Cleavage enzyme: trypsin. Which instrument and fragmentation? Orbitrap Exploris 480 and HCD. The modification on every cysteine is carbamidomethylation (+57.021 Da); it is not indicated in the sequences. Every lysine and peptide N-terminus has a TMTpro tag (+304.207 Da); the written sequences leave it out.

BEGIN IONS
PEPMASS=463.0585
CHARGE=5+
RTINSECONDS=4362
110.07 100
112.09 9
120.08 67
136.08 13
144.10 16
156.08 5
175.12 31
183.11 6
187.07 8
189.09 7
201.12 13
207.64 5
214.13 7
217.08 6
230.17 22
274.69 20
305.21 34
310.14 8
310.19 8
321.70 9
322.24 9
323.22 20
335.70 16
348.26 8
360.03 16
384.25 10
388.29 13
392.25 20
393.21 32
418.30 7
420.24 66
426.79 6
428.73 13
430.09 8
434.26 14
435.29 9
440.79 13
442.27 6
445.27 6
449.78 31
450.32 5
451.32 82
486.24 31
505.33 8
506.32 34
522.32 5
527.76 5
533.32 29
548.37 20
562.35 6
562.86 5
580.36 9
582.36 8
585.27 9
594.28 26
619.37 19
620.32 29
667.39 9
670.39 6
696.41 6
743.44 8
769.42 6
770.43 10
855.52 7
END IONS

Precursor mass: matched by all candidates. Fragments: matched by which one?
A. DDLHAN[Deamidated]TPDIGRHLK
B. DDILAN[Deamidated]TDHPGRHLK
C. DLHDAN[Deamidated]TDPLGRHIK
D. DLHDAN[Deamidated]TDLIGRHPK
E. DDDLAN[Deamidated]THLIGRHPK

D - DLHDAN[Deamidated]TDLIGRHPK. A count of matched b and y ions gives 5 for A, 3 for B, 10 for C, 14 for D and 8 for E.

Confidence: 0.98
Peak assignments: immonium H (110.07); immonium R-NH3 (112.09); int(DA) (187.07); int(N[Deamidated]T-CO) (189.09); int(GR) (214.13); int(N[Deamidated]T) (217.08); y2++ (274.69); whole tag (305.21); b3++ (335.70); a1+ (392.25); b4++ (393.21); b1+ (420.24); b5++ (428.73); y5++ (449.78); y1+ (451.32); b6++ (486.24); a2+ (505.33); y6++ (506.32); b7-H2O++ (527.76); b2+ (533.32); y2+ (548.37); y7++ (562.86); b8-H2O++ (585.27); b8++ (594.28); b3+ (670.39)